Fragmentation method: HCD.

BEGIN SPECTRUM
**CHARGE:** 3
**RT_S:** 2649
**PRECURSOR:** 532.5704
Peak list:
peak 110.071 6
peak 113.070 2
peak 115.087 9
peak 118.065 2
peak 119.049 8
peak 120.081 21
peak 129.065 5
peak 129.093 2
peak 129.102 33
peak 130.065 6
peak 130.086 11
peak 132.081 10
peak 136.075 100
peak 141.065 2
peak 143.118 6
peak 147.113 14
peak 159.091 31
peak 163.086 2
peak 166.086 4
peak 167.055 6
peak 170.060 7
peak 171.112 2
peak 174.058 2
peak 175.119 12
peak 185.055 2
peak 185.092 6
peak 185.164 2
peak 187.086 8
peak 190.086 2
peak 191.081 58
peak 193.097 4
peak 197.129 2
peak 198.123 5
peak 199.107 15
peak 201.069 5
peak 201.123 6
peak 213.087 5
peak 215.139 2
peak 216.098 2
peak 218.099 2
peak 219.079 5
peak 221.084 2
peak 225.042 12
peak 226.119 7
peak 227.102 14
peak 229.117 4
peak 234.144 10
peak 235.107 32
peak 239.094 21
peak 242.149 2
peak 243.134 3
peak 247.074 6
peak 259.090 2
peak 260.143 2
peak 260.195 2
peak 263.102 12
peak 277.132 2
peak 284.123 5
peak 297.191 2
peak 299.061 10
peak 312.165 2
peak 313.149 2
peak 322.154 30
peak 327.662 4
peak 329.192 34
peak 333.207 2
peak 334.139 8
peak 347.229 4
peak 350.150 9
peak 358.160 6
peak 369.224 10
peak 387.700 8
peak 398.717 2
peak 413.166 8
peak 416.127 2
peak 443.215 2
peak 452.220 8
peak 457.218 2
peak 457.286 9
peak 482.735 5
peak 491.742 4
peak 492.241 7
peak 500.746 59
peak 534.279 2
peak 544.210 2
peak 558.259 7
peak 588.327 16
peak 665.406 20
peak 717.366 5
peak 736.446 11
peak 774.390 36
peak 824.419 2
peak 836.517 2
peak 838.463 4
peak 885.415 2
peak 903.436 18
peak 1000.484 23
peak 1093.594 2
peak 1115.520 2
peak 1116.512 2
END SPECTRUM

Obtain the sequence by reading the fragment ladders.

Precursor at m/z 532.5704 and 3+, hence neutral mass 1594.689 Da.

y ions read from the C-terminal end; the starting point is water plus a proton (19.018):
y1 175.119: +156.101 = R
y3 329.192: +154.073 = perhaps G + P (order unknown)
y4 457.286: +128.094 = K
y5 588.327: +131.041 = M
y6 717.366: +129.039 = E
y7 774.390: +57.024 = G
y8 903.436: +129.046 = E
y9 1000.484: +97.048 = P
y10 1115.520: +115.036 = D
Subtracting the last y ion from MH+: 480.18 = a gap that this step does not resolve

Combined: [480.18 Da]DPEGEMK[154.073 Da]R. These steps give only the mass of each gap.

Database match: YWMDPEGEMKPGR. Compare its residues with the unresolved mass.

480.18: YWM, 480.183 by calculation
154.073: PG, 154.074 by calculation
The whole peptide comes to 1594.691 Da, against 1594.689 measured.

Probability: 0.99
Fragment ions: 175.119 = y1; 329.192 = y3; 457.286 = y4; 588.327 = y5; 717.366 = y6; 774.390 = y7; 387.700 = y7²⁺; 903.436 = y8; 452.220 = y8²⁺; 1000.484 = y9; 500.746 = y9²⁺; 1115.520 = y10; 558.259 = y10²⁺; 350.150 = b2; 312.165 = y3-NH3; 885.415 = y8-H2O; 443.215 = y8-H2O²⁺; 491.742 = y9-H2O²⁺; 322.154 = a2; 185.092 = int DP-CO; 199.107 = int PE-CO; 213.087 = int DP; 219.079 = int MD-CO; 227.102 = int PE; 247.074 = int MD; 260.143 = int MK; 284.123 = int PEG; 413.166 = int PEGE; 136.075 = imm(Y); 159.091 = imm(W)